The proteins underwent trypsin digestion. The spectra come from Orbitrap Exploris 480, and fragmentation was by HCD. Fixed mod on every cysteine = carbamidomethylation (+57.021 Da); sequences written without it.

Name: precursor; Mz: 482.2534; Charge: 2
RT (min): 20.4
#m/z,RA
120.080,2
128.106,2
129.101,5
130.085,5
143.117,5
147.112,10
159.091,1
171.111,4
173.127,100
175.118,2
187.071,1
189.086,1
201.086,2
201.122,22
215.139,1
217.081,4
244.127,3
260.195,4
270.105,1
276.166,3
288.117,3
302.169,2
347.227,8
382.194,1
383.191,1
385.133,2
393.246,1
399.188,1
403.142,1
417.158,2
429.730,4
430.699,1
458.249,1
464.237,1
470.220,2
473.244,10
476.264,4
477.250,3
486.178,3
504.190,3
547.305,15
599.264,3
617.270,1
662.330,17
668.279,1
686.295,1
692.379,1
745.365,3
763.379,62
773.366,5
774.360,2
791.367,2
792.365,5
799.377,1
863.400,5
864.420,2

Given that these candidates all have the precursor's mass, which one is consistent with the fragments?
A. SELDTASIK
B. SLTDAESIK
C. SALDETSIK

B, peptide SLTDAESIK. In terms of matched b and y ions, the counts are 5 for A, 11 for B and 4 for C.

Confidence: 0.99
What each peak is:
y1 147.112
y2 260.195
y3 347.227
y4 476.264
y5 547.305
y6 662.330
y7 763.379
y7++ 382.194
b2 201.122
b3 302.169
b6 617.270
y1-H2O 129.101
y1-NH3 130.085
y7-H2O 745.365
y8-H2O++ 429.730
b4-H2O 399.188
b5-H2O 470.220
b6-H2O 599.264
b7-H2O 686.295
b8-H2O 799.377
a2 173.127
prec-H2O++ 473.244
internal DA 187.071
internal TD-CO 189.086
internal AE 201.086
internal LT 215.139
internal TD 217.081
internal TDA-H2O 270.105
internal TDA 288.117
internal DAES 403.142
internal TDAE 417.158